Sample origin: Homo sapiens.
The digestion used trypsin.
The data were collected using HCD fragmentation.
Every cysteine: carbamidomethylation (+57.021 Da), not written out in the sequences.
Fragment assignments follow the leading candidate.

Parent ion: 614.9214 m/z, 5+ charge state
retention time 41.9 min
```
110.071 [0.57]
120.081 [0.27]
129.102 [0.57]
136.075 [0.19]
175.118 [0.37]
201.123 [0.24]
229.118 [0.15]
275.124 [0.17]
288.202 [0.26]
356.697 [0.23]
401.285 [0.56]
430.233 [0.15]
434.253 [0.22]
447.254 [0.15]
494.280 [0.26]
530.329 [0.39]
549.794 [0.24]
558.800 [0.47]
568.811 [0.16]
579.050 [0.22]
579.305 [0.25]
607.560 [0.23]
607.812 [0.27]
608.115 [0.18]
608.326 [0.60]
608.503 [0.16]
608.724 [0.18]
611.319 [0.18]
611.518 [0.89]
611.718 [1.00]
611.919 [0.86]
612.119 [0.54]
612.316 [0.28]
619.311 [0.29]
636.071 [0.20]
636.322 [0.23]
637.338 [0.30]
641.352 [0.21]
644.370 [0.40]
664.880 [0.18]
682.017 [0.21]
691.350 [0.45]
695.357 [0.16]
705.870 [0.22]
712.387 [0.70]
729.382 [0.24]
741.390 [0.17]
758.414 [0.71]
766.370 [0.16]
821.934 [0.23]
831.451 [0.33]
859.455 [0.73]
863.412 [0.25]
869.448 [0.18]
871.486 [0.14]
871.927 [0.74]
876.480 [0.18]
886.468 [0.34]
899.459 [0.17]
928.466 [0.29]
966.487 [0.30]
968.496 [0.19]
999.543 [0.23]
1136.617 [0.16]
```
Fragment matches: y1 +R 175.118 | y2 +L 288.202 | y3 +L 401.285 | y4 +E 530.329 | y5 +N 644.370 | y6 +N 758.414 | y7 +Q 886.468 | y9 +HL 1136.617 | y9++ 568.811 | y10++ +H 637.338 | y11++ +H 705.870 | y15++ 871.927 | y16++ +L 928.466 | y16+++ 619.311 | y18+++ +EV 695.357 | b5 641.352 | b6 +A 712.387 | b6++ 356.697 | b7 +F 859.455 | b7++ 430.233 | b8++ +K 494.280 | b9++ +E 558.800 | b10++ +V 608.326 | b11++ +L 664.880 | b16++ 899.459 | b18+++ +HH 691.350 | y6-NH3 741.390 | y7-NH3 869.448 | y15-NH3++ 863.412 | b9-H2O++ 549.794 | b15-H2O++ 821.934 | precursor-H2O^5 611.319 | precursor-NH3^5 611.518 | EV-CO internal 201.123 | EV internal 229.118 | HH internal 275.124 | imm H 110.071 | imm F 120.081 | imm Y 136.075 | precursor-NH3^5 iso1 611.718 | precursor-NH3^5 iso2 611.919 | precursor-NH3^5 iso3 612.119
Call: HRIYAAFKEVLGSGMHHHLQNNELLR, confident, 99%
Modified residues: none
Theoretical neutral mass: 3069.5832 Da
Bond coverage: 18 of 25
Species: Homo sapiens